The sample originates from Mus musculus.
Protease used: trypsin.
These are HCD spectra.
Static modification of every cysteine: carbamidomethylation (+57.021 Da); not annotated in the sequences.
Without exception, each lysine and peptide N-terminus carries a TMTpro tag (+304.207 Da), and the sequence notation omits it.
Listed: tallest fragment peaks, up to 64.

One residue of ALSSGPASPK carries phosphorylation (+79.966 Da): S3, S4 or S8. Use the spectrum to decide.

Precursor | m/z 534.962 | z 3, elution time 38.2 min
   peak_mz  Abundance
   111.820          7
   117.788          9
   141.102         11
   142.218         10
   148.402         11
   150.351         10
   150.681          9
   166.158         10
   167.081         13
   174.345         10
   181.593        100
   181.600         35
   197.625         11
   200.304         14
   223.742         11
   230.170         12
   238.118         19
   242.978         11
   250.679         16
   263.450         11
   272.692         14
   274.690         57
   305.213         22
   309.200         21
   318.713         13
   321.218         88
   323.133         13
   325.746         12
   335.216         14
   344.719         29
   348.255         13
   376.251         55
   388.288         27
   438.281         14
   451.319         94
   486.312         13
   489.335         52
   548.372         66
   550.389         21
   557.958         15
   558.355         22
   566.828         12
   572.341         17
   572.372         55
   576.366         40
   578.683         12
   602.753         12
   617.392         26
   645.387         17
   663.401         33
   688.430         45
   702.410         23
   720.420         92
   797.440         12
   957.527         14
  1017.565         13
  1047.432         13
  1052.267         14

Compatible with b4+ at 663.401 and b5+ at 720.420: S8. Not compatible: S4. b3+ at 576.366, b4+ at 663.401 and b5+ at 720.420 can be matched with the modification on S8, but not with it on S3. The modification is placed on S8, which gives ALSSGPAS[+79.9663]PK.

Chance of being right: 99%
Annotated peaks:
y1+ +K	451.319
y2+ +P	548.372
y2++	274.690
b1+ +A	376.251
b2+ +L	489.335
b3+ +S	576.366
b4+ +S	663.401
b5+ +G	720.420
y3-H3PO4+	617.392
y3-H3PO4++	309.200
y4-H3PO4+	688.430
y4-H3PO4++	344.719
b3-H2O+	558.355
b4-H2O+	645.387
b5-H2O+	702.410
b8-H3PO4+	957.527
a1+	348.255
tag ion	305.213